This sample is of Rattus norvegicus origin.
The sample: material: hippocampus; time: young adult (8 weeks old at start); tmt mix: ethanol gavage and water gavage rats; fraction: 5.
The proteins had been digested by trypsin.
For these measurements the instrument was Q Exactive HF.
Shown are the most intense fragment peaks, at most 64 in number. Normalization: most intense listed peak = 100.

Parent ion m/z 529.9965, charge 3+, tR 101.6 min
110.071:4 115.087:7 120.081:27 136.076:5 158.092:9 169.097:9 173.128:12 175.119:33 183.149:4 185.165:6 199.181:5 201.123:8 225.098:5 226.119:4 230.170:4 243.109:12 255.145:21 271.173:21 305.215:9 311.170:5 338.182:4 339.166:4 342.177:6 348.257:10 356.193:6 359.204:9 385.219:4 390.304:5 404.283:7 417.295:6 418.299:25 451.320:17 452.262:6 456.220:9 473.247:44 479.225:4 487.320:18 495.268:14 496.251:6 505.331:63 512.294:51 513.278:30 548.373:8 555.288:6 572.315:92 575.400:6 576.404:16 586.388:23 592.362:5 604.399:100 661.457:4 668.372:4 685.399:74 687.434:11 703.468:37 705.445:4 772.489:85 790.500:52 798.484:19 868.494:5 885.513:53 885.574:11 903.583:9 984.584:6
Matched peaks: b3 (604.399), y5 (572.315), b5-18 (772.489), y6 (685.399), b2 (505.331), y8 (885.513), b5 (790.500), y4 (473.247), b4 (703.468), y1 (175.119), b1 (418.299), b3-18 (586.388), y2-17 (255.145), y7 (798.484), b2-18 (487.320), a3 (576.404), int(SL-28) (173.128), b6-18 (885.574), y1-17 (158.092), tag ion (305.215), y3 (359.204), y4-17 (456.220), b6 (903.583), int(SL) (201.123), y9 (984.584), y5-17 (555.288), y3-17 (342.177), a1 (390.304), y8-17 (868.494), y6-17 (668.372)
Hits:
- [TMTpro]-LSVVSLLVNSPR (prob. 0.99)
Modifications: a TMTpro tag on the N-terminus; Elemental formula: C65[13C]7H127N17[15N]2O20; Monoisotopic mass: 1586.9680 Da; Bond coverage: 10 of 11; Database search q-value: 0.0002; Source protein: Alpha-mannosidase (Man2a2, A0A0G2JWG1); Organism: Rattus norvegicus; Observed mass: 1586.968 Da; Order not fixed by the main ion series: S10-P11